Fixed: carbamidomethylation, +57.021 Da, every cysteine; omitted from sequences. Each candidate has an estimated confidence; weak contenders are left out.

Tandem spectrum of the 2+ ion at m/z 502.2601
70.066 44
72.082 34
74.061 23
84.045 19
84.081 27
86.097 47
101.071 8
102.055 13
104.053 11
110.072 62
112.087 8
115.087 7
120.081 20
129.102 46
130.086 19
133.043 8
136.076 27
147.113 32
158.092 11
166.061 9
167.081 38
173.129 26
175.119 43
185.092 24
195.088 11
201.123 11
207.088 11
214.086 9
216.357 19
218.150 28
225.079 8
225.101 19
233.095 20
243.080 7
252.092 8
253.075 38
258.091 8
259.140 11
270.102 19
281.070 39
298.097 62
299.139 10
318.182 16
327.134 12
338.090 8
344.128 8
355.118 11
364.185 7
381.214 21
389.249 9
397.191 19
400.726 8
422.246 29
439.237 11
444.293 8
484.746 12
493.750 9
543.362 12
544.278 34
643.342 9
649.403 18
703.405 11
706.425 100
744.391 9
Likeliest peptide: CHGFLITR
Posterior probability: 0.99
Other possibilities: n/a
Modified residues: only the fixed ones
Formula: C44H70N14O11S
Monoisotopic mass: 1002.5069 Da
Protein: Pyruvate dehydrogenase E1 component subunit alpha (A0A068Y8I5)
Location: 113-120
Stretches of unproven order: F4-L5, I6-T7
Peak assignments: imm T = 74.06, imm L/I = 86.10, imm H = 110.07, imm R-NH3 = 112.09, imm F = 120.08, a1 = 133.04, y1-NH3 = 158.09, y1 = 175.12, y2-NH3 = 259.14, a2 = 270.10, b2 = 298.10, internal GFL = 318.18, b3 = 355.12, y3 = 389.25, y7++ = 422.25, prec-NH3++ = 493.75, y5 = 649.40, y6 = 706.43
Apparently also in the isolation window: EMTVYYAK, charge 2, m/z 502.74; its peaks: y1 = 147.11, y2 = 218.15, y3 = 381.21, y4 = 544.28, y5 = 643.34, y6 = 744.39

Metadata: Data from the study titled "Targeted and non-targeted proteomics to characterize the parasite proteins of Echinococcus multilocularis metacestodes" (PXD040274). The origin of the sample is Echinococcus multilocularis. Recorded for this sample: material: metacestode vesicle tissue; method: nanoLC C18, Q Exactive, data-dependent label-free. Protein digestion was performed with trypsin. MS2 fragmentation method: HCD.